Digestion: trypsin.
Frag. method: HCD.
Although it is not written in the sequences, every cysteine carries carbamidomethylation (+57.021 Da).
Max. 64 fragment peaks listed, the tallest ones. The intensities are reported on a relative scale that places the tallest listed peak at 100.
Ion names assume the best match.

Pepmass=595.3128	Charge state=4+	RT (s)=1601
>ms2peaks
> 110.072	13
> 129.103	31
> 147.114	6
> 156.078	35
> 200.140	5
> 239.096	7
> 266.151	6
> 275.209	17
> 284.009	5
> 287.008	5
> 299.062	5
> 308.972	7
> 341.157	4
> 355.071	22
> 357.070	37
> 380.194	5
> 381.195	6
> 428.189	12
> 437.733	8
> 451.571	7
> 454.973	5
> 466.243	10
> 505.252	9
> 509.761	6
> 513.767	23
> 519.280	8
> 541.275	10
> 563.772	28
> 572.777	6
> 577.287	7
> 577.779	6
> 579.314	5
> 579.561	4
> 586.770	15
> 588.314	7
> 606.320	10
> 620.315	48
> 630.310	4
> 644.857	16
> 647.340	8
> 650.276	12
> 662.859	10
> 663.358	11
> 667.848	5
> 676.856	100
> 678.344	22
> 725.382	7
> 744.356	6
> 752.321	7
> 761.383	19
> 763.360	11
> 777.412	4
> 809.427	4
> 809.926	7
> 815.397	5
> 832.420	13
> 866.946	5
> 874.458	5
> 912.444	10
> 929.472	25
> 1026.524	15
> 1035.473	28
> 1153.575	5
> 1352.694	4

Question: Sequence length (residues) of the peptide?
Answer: It has 20 residues.

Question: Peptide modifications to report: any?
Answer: Yes. Modification list: oxidation on M5.

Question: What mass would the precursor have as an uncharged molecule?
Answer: M = (m/z − 1.00728) × 4 = 2377.222 Da.

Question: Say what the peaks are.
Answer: 676.856 -> b11^2, 620.315 -> b10^2, 129.103 -> y1-H2O, 563.772 -> b9^2, 929.472 -> y8, 513.767 -> y9^2, 761.383 -> y6, 275.209 -> y2, 1026.524 -> y9, 832.420 -> y7, 110.072 -> imm(H), 912.444 -> y8-NH3, 505.252 -> y9-NH3^2, 519.280 -> y4, 647.340 -> y5, 725.382 -> b12^2, 809.926 -> b14^2+i, 451.571 -> b11^3, 266.151 -> internal PPA, 744.356 -> y6-NH3, 147.114 -> y1, 381.195 -> y6^2, 579.314 -> parent-CH4SO^4, 815.397 -> y7-NH3, 380.194 -> internal PPAN, 667.848 -> b11-H2O^2, 200.140 -> b2, 630.310 -> y5-NH3, 809.427 -> b14^2, 1352.694 -> b11, 579.561 -> parent-CH4SO^4+i

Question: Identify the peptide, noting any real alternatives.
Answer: AKEEM[+15.9949]HRVEILPPANQEDKK, 99%

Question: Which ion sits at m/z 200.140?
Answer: Ion b2 is the peak at m/z 200.140: the first 2 residues (AK), charge 1+.